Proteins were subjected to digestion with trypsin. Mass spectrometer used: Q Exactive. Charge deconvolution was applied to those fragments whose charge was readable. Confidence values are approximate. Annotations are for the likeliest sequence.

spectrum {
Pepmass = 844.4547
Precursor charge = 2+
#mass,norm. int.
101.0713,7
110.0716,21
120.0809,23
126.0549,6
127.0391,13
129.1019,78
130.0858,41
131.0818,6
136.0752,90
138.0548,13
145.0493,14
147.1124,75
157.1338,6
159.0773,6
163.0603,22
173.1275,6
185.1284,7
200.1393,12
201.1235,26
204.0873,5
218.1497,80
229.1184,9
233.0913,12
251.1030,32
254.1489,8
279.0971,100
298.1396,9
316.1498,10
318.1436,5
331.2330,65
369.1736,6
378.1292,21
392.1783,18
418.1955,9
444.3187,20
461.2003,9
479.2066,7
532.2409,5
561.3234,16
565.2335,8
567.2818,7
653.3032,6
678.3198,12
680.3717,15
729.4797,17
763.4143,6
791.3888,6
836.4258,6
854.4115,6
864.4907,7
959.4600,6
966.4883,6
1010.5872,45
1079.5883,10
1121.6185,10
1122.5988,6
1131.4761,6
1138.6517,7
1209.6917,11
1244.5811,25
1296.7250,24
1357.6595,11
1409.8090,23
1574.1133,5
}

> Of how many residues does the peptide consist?
16 amino acid residues.

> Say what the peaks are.
147.1124: y1
218.1497: y2
331.2330: y3
444.3187: y4
729.4797: y7
1010.5872: y10
1138.6517: y11
1209.6917: y12
1296.7250: y13
1409.8090: y14
279.0971: b2
392.1783: b3
479.2066: b4
678.3198: b6
1244.5811: b12
1357.6595: b13
129.1019: y1-H2O
130.0858: y1-NH3
200.1393: y2-H2O
201.1235: y2-NH3
1121.6185: y11-NH3
561.3234: y11-NH3²⁺
461.2003: b4-H2O
532.2409: b5-H2O
251.1030: a2
131.0818: int SA-CO
157.1338: int AL-CO
159.0773: int SA
185.1284: int AL
229.1184: int DL
298.1396: int DLS-H2O
316.1498: int DLS
101.0713: imm Q
110.0716: imm H
136.0752: imm Y

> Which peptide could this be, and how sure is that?
YDLSAQGSHTALILAK
Confidence: very high, 99%
Lower-ranked matches: none close

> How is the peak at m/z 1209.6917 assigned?
The ion y12 accounts for m/z 1209.6917: the last 12 residues (AQGSHTALILAK), charge 1+.

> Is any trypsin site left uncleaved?
No site was missed.

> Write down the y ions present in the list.
y1, y2, y3, y4, y7, y10, y11, y12, y13 and y14.